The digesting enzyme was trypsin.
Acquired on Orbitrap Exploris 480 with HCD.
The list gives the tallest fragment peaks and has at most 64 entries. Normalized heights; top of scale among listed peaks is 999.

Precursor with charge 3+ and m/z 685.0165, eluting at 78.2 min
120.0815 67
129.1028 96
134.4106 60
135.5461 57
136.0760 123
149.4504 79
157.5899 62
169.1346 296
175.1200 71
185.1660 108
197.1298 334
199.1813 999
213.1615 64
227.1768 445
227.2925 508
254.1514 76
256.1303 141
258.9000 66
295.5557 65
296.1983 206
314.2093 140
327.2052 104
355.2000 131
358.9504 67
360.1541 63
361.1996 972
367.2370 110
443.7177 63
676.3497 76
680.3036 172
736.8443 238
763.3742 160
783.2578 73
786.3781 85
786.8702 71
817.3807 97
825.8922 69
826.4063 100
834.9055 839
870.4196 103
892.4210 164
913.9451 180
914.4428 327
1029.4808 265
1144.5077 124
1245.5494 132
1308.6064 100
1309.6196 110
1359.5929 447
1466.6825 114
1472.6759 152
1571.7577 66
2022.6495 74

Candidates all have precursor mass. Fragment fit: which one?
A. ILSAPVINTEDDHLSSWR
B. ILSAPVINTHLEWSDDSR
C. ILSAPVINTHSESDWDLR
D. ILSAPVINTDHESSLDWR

ILSAPVINTDHESSLDWR, option D.

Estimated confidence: high
Peak identities: 199.1813 a2 | 361.1996 y2 | 834.9055 y14++ | 1359.5929 y11 | 227.1768 b2 | 197.1298 int(PV) | 914.4428 y16++ M+1 | 169.1346 int(PV-CO) | 1029.4808 y8 | 736.8443 y12++ | 296.1983 b3-H2O | 913.9451 y16++ | 680.3036 y11++ | 892.4210 y7 | 763.3742 y6 | 1472.6759 y12 | 256.1303 int(SAP) | 314.2093 b3 | 1245.5494 y10 | 355.2000 int(SAPV) | 1144.5077 y9 | 367.2370 b4-H2O | 185.1660 int(VI-CO) | 327.2052 int(VIN) | 870.4196 y15++ | 786.3781 y13++ | 676.3497 y5 | 175.1200 y1 | 825.8922 y14-H2O++ | 1571.7577 y13 | 213.1615 int(VI)